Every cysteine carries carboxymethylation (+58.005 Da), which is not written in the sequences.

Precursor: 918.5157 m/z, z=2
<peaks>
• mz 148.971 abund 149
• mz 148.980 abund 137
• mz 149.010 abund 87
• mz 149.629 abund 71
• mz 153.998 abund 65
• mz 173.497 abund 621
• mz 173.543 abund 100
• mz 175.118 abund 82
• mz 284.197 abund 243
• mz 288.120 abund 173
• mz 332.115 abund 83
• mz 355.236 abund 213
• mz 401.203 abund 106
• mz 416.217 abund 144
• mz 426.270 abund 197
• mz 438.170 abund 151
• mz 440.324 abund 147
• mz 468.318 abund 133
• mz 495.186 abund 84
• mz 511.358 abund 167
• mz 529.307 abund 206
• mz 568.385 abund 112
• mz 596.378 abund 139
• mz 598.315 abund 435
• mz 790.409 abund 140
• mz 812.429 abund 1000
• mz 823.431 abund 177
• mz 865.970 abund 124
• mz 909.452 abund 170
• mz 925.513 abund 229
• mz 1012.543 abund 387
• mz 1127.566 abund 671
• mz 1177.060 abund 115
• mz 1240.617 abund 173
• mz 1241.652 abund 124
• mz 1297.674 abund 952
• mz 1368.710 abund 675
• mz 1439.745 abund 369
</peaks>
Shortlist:
* LGLLAAGLDSLPADSLGPR: 0.99
Modifications: none | Chemical formula: C81H138N22O26 | Calculated mass: 1835.0153 Da | Precursor error: +0.9 ppm | Bond coverage: 11 of 18 | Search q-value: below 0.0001 | Stretches of unproven order: L1-L3, P12-D14, S15-P18
Peak assignments: 175.118 is y1, 284.197 is b3, 355.236 is internal GLLA, 440.324 is a5, 468.318 is b5, 529.307 is y5, 568.385 is a7, 596.378 is b7, 812.429 is y8, 925.513 is y9, 1012.543 is y10, 1127.566 is y11, 1297.674 is y13, 1368.710 is y14, 1439.745 is y15

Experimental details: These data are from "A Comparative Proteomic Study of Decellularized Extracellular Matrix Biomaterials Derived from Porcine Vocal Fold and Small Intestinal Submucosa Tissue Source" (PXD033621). The sample was prepared from Sus scrofa. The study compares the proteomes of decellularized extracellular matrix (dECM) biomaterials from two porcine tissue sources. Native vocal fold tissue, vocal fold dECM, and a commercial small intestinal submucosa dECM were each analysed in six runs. Sample details: material: vocal fold; treatment: decellularized. Protein cleavage by trypsin. What were the spectra measured on? Orbitrap Fusion.